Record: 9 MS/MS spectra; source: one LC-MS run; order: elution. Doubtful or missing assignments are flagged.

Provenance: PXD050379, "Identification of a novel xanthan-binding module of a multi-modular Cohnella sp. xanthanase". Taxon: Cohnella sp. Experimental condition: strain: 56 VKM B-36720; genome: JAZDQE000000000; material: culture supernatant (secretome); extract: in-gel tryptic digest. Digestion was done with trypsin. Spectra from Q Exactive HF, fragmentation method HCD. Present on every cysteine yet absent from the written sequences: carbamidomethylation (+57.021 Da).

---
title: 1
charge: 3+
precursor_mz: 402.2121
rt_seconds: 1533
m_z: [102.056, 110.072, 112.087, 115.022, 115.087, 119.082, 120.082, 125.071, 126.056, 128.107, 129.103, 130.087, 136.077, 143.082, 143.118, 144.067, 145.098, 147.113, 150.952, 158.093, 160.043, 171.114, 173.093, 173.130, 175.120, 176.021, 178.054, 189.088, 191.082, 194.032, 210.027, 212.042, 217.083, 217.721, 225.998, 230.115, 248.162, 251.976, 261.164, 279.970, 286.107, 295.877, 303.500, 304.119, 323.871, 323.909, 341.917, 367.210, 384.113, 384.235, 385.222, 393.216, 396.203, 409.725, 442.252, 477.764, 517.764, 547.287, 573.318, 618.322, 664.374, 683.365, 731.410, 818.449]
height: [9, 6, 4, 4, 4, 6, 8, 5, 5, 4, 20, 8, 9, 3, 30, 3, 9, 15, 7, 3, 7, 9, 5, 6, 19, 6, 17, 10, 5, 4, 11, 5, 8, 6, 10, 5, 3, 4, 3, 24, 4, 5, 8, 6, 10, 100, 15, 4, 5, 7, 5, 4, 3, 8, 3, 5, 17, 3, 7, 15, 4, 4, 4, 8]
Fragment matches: y1 +K at 147.113, y5 at 618.322, y6 +L at 731.410, y7 +S at 818.449, y7++ at 409.725, y9++ +SE at 517.764, b2 +AV at 171.114, y1-H2O at 129.103, y1-NH3 at 130.087, a2 at 143.118, p-H2O+++ at 396.203, imm(E) at 102.056, imm(R-NH3) at 112.087
Best candidate: AVSESLGEERK
Est. probability: 85%
Calculated mass: 1203.6095 Da
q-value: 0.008

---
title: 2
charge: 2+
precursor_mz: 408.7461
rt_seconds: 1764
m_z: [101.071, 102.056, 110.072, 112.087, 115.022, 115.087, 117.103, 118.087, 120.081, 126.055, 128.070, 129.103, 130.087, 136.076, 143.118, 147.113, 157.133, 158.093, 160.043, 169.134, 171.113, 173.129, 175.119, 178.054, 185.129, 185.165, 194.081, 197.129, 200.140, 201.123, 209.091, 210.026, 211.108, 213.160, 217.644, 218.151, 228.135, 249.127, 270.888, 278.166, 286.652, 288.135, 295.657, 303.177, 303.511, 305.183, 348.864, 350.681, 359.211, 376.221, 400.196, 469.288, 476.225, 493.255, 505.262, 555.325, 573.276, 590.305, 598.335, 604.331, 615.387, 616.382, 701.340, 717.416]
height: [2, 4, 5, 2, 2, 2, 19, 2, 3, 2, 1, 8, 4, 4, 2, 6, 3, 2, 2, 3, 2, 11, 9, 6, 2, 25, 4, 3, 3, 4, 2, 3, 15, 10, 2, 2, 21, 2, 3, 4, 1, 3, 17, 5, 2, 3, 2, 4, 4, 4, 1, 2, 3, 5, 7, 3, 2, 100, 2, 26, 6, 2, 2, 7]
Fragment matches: y1 +K at 147.113, y2 +A at 218.151, y3 +S at 305.183, y4 +A at 376.221, y5 +E at 505.262, y6 +V at 604.331, y7 +L at 717.416, y7++ at 359.211, b2 +VL at 213.160, y1-H2O at 129.103, y1-NH3 at 130.087, y2-H2O at 200.140, y2-NH3 at 201.123, a2 at 185.165, imm(E) at 102.056
Best candidate: VLVEASAK
Est. probability: 99%
Calculated mass: 815.4753 Da
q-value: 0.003

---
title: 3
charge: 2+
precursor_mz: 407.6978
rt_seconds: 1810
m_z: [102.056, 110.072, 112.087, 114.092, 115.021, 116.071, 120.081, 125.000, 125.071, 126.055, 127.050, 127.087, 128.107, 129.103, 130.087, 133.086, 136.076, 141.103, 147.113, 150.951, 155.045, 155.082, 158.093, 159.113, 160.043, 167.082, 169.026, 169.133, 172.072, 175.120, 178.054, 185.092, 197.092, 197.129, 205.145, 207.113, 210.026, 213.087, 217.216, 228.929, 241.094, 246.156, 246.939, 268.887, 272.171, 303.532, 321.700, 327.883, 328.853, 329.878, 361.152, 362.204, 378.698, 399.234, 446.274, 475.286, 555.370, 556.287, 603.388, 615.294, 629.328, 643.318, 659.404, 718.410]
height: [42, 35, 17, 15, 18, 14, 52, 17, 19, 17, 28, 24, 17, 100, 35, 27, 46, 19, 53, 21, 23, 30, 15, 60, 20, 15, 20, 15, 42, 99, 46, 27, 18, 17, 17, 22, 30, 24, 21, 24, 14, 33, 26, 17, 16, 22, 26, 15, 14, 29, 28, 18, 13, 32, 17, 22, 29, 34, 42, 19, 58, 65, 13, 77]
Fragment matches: y1 +R at 175.120, y2 +A at 246.156, y4 +FY at 556.287, y5 +S at 643.318, b2 +GN at 172.072, y1-NH3 at 158.093, b2-NH3 at 155.045, b3-H2O at 241.094, imm(R-NH3) at 112.087, imm(F) at 120.081, imm(Y) at 136.076
Best candidate: GNSFYAR
Est. probability: 40%

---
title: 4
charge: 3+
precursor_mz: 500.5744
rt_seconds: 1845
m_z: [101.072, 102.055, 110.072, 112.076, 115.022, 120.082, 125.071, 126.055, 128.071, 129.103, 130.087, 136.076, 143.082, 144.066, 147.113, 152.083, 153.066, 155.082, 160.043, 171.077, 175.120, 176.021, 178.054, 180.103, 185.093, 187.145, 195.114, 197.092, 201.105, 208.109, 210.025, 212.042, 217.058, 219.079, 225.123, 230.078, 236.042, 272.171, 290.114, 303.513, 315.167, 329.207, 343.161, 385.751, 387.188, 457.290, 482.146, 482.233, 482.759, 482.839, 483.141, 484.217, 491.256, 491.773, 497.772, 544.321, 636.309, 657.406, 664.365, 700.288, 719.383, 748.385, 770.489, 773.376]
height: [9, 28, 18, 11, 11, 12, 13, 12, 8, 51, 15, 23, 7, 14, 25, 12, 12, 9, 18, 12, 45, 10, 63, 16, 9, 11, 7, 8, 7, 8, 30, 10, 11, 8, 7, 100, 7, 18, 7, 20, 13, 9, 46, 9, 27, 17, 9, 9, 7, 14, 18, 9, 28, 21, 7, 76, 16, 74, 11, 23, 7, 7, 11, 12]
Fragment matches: none made
Best candidate: unidentified

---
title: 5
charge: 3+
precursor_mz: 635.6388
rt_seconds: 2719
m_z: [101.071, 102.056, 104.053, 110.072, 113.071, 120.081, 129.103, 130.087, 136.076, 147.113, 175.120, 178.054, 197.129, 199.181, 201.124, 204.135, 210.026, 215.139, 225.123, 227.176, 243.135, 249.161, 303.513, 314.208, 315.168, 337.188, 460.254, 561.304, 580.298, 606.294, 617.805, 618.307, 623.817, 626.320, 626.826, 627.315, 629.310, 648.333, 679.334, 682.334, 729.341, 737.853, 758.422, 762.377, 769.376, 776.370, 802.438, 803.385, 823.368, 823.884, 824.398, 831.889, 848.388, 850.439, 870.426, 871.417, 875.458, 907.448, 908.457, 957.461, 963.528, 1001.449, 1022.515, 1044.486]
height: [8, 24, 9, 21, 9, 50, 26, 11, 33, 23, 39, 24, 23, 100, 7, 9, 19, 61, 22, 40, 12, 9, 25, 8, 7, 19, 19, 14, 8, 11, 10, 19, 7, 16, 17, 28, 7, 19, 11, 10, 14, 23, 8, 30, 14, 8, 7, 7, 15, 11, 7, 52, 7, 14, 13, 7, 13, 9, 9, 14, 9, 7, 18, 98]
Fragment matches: y1 +R at 175.120, y4 +GLD at 460.254, y5 +T at 561.304, y6 +S at 648.333, y7 +N at 762.377, y8 +I at 875.458, y9 +F at 1022.515, y10++ +H at 580.298, y11++ +S at 623.817, y13-H2O++ at 729.341, y15-H2O++ at 823.368, b2-NH3 at 225.123, a1 at 101.071, internal-INS at 315.168, imm(M) at 104.053, imm(H) at 110.072, imm(F) at 120.081
Best candidate: QLGMNDSHFINSTGLDR
Est. probability: 99%
Calculated mass: 1903.8847 Da
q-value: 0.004

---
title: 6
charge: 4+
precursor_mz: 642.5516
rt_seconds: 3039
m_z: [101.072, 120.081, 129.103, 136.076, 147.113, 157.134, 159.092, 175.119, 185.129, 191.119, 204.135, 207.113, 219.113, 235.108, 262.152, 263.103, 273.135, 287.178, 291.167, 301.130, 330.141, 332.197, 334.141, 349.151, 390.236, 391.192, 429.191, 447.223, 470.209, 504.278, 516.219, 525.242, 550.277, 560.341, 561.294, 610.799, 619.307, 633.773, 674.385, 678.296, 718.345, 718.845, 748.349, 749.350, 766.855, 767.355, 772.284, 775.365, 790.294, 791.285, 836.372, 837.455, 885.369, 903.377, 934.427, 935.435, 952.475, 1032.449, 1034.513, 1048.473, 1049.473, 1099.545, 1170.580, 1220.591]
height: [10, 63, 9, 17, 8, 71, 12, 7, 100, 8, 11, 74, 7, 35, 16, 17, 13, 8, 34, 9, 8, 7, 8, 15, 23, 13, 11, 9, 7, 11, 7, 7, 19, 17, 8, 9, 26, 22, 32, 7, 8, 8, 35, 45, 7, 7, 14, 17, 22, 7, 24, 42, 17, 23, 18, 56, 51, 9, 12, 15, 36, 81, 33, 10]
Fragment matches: none made
Best candidate: no reliable match

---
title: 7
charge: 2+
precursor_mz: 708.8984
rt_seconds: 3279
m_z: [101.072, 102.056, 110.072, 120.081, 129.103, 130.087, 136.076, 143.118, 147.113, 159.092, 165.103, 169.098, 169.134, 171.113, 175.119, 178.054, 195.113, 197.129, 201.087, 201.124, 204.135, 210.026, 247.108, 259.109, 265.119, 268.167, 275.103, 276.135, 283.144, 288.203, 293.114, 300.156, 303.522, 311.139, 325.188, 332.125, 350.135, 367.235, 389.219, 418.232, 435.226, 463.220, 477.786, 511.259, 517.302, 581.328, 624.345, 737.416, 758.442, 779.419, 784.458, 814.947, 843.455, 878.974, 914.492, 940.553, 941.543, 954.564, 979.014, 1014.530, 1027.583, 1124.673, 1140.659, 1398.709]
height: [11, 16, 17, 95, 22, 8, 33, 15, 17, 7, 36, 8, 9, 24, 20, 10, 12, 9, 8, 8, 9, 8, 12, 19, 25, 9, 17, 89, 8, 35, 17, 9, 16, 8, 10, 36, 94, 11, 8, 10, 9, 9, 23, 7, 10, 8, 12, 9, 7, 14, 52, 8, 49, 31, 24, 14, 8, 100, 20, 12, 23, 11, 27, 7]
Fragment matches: none made
Best candidate: no peptide assigned

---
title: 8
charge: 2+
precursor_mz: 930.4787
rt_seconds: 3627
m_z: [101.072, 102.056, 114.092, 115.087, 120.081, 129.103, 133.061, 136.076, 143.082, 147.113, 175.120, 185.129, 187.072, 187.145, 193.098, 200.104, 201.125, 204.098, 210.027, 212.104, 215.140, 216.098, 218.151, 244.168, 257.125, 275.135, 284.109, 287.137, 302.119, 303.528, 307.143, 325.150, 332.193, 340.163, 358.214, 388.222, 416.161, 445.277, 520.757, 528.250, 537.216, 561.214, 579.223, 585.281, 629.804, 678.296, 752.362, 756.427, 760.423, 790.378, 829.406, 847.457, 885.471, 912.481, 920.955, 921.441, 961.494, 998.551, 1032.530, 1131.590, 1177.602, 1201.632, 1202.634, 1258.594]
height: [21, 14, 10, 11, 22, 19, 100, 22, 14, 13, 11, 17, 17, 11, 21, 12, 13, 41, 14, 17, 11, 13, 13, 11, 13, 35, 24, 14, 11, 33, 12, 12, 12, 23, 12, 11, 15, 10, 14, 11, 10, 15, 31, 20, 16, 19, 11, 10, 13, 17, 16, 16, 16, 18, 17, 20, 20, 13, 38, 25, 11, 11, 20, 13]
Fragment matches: none made
Best candidate: none found

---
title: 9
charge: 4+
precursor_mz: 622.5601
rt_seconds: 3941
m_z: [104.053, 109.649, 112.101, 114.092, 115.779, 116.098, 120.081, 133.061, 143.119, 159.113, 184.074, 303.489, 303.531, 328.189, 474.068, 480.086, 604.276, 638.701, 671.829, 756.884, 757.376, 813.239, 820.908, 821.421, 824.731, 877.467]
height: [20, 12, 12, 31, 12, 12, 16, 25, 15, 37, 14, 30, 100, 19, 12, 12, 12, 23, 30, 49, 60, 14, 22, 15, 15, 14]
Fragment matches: none made
Best candidate: unassigned